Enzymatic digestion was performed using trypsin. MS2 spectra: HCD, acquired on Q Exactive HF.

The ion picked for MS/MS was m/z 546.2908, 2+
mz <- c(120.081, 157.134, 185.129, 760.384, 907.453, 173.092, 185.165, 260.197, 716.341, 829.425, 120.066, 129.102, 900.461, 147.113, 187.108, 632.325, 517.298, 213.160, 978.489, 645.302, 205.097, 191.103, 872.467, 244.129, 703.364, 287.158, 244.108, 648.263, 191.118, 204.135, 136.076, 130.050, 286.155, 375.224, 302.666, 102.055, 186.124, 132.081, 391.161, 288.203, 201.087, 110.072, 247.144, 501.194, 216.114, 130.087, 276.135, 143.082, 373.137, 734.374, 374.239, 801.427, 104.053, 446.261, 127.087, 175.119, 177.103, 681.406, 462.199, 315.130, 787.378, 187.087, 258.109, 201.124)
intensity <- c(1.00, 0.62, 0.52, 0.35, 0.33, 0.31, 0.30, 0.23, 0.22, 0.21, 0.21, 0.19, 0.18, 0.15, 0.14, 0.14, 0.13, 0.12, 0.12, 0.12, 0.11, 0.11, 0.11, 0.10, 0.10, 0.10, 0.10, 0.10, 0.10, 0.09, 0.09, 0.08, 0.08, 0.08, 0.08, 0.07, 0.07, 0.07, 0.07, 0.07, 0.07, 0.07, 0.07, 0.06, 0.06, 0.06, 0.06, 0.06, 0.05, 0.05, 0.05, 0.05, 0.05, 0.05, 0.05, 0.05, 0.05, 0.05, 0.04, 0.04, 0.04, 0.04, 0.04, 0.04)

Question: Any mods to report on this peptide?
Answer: No modifications to list.

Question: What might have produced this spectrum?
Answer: IAFGADAADIK
Estimated probability: 0.99
Other candidates: none in contention

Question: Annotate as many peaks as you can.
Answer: 120.081 -> F immonium; 129.102 -> y1-H2O; 130.087 -> y1-NH3; 143.082 -> internal AA; 147.113 -> y1; 157.134 -> a2; 177.103 -> internal FG-CO; 185.129 -> b2; 205.097 -> internal FG; 258.109 -> internal ADA; 260.197 -> y2; 276.135 -> internal AFG; 315.130 -> internal GADA; 373.137 -> internal DAAD; 375.224 -> y3; 391.161 -> internal FGAD; 446.261 -> y4; 517.298 -> y5; 632.325 -> y6; 703.364 -> y7; 760.384 -> y8; 907.453 -> y9; 978.489 -> y10

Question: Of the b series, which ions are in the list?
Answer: b2.

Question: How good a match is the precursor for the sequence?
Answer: m/z (calc) = 546.2902; error = +1.1 ppm.

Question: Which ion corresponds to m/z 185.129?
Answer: m/z: 185.129 | Ion: b2 | Description: the first 2 residues (IA), charge 1+